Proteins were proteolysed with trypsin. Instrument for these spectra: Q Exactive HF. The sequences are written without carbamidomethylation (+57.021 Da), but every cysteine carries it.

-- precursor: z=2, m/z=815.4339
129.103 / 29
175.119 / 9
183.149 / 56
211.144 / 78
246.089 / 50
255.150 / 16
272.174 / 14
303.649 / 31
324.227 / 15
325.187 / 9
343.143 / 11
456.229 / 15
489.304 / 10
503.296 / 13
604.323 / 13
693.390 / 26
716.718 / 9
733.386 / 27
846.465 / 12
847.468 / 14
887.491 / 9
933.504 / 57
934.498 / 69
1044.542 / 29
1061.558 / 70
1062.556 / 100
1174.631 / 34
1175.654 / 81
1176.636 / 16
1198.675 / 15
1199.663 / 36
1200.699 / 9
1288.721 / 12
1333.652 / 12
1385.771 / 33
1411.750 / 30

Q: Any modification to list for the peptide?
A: Modifications to report: none.

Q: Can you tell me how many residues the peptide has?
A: 14 residues.

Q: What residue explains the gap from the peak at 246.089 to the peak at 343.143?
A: Between the peaks lies a gap of 97.054, matching proline (P), for which the residue mass is 97.053.

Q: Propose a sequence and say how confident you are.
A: MNPLIQSLTESQLR [0.99]

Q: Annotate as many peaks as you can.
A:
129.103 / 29 [n/a]
175.119 / 9 [y1+]
183.149 / 56 [n/a]
211.144 / 78 [n/a]
246.089 / 50 [b2+]
255.150 / 16 [n/a]
272.174 / 14 [n/a]
303.649 / 31 [n/a]
324.227 / 15 [internal PLI]
325.187 / 9 [internal NPL]
343.143 / 11 [b3+]
456.229 / 15 [b4+]
489.304 / 10 [n/a]
503.296 / 13 [y4+]
604.323 / 13 [n/a]
693.390 / 26 [n/a]
716.718 / 9 [n/a]
733.386 / 27 [y6+]
846.465 / 12 [y7+]
847.468 / 14 [n/a]
887.491 / 9 [n/a]
933.504 / 57 [y8+]
934.498 / 69 [n/a]
1044.542 / 29 [y9-NH3+]
1061.558 / 70 [y9+]
1062.556 / 100 [n/a]
1174.631 / 34 [y10+]
1175.654 / 81 [n/a]
1176.636 / 16 [n/a]
1198.675 / 15 [n/a]
1199.663 / 36 [n/a]
1200.699 / 9 [n/a]
1288.721 / 12 [n/a]
1333.652 / 12 [n/a]
1385.771 / 33 [n/a]
1411.750 / 30 [n/a]

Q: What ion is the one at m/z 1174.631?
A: The ion y10+ gives the peak at m/z 1174.631; it corresponds to the last 10 residues (IQSLTESQLR), charge 1+.

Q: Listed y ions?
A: y1, y4, y6, y7, y8, y9 and y10.

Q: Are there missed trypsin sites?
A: There are none.

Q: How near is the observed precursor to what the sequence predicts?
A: Calculated m/z 815.4351 implies an error of -1.4 ppm.